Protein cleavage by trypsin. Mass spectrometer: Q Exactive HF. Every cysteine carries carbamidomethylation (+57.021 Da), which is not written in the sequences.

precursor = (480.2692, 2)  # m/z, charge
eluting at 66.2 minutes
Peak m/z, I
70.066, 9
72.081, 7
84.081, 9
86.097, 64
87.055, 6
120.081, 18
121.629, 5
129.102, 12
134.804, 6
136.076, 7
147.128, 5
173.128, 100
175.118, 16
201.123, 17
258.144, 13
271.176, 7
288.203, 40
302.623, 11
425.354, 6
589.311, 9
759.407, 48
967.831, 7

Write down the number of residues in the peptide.
It has 8 residues.

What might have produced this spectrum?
{"SIGLWDLR": 0.99}

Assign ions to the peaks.
173.128 is a2; 86.097 is imm L/I; 759.407 is y6; 288.203 is y2; 201.123 is b2; 175.118 is y1; 258.144 is b3; 589.311 is y4; 271.176 is y2-NH3

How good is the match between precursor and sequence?
Expected m/z 480.2691; deviation +0.2 ppm.